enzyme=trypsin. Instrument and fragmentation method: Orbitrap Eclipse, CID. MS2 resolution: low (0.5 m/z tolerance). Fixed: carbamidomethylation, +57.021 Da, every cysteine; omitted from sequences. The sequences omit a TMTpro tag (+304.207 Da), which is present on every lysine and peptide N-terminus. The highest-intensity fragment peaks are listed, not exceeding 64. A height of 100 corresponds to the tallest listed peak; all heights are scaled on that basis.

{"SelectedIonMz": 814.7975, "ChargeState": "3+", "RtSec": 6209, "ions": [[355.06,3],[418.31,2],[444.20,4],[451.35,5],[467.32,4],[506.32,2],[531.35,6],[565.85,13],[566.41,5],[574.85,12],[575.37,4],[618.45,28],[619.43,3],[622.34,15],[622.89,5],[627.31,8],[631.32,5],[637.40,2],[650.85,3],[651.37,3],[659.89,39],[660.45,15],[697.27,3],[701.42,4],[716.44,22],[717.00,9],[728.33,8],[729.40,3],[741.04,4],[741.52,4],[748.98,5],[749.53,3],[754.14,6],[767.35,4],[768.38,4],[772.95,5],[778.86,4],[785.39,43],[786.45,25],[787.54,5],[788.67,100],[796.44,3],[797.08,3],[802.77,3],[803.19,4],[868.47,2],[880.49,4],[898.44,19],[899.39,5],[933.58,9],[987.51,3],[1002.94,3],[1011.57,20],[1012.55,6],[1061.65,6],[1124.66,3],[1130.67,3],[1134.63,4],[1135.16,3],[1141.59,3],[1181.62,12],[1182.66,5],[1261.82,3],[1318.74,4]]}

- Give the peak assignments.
  y6 at 627.31, y7 +T at 728.33, y8 +G at 785.39, y9 +L at 898.44, y10 +L at 1011.57, y10++ at 506.32, y11 +I at 1124.66, y12 +G at 1181.62, b1 +L at 418.31, b3 +TV at 618.45, b6 +PAF at 933.58, b7 +Q at 1061.65, b8++ +S at 574.85, b9 +L at 1261.82, b10 +G at 1318.74, b10++ at 659.89, b11++ +I at 716.44, b12++ +L at 772.95, b20++ at 1134.63, y8-H2O at 767.35, y9-H2O at 880.49, b8-H2O at 1130.67, b3 isotope at 619.43, y7 isotope at 729.40, y9 isotope at 899.39, y10 isotope at 1012.55, y12 isotope at 1182.66

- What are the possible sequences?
  LTVPAFQSLGILLGTGNGSHR (almost certain)

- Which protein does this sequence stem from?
  Putative prolyl aminopeptidase (KY5_0794c, A0A291Q2I3), residues 226 to 246.

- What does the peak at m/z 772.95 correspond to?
  At m/z 772.95: b12++, corresponding to the first 12 residues (LTVPAFQSLGIL), charge 2+.

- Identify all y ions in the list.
  y6, y7, y8, y9, y10, y11 and y12.